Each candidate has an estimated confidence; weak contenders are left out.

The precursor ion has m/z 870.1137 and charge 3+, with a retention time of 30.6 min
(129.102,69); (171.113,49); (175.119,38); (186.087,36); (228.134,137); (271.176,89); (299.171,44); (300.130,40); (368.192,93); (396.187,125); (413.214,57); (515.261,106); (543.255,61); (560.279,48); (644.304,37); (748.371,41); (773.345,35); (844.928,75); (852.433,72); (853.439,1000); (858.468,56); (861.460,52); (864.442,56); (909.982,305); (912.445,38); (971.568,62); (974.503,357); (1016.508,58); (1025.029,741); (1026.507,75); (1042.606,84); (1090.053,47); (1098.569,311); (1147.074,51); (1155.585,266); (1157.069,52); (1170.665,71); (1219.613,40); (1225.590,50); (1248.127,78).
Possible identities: {"LGGANFTEIPINRPICPFHNNQR": "very strong"}
Modifications: none | Monoisotopic mass: 2607.3129 Da | Precursor mass error: +2.5 ppm | Backbone bonds with an ion: 13 of 22 | Source protein: Catalase (Amuc_2070, B2UPA8) | Location: 421-443 | Taxon: Akkermansia muciniphila | Precursor neutral mass: 2607.319 Da | Order not shown by the fragments: P10-I11, N12-R13, P14-C16, P17-Q22
Ions assigned:
(129.102,69) "?"; (171.113,49) "b2"; (175.119,38) "y1"; (186.087,36) "internal AN"; (228.134,137) "b3"; (271.176,89) "a4"; (299.171,44) "b4"; (300.130,40) "internal GGAN"; (368.192,93) "?"; (396.187,125) "b5-NH3"; (413.214,57) "b5"; (515.261,106) "?"; (543.255,61) "b6-NH3"; (560.279,48) "b6"; (644.304,37) "b7-NH3"; (748.371,41) "y12++"; (773.345,35) "b8-NH3"; (844.928,75) "y14-NH3++"; (852.433,72) "?"; (853.439,1000) "y14++"; (858.468,56) "?"; (861.460,52) "?"; (864.442,56) "precursor-NH3+++"; (909.982,305) "y15++"; (912.445,38) "y7"; (971.568,62) "?"; (974.503,357) "y16++"; (1016.508,58) "y17-NH3++"; (1025.029,741) "y17++"; (1026.507,75) "?"; (1042.606,84) "?"; (1090.053,47) "y18-NH3++"; (1098.569,311) "y18++"; (1147.074,51) "y19-NH3++"; (1155.585,266) "y19++"; (1157.069,52) "?"; (1170.665,71) "?"; (1219.613,40) "y21++"; (1225.590,50) "y10"; (1248.127,78) "y22++".

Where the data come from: Sample from Akkermansia muciniphila ATCC BAA-835. Sample details: strain: MucT (ATCC BAA-835); material: cells; medium: basal medium; treatment: vehicle control; time: 21 h. Protein cleavage by trypsin. Spectra from Orbitrap Exploris 480, fragmentation method HCD.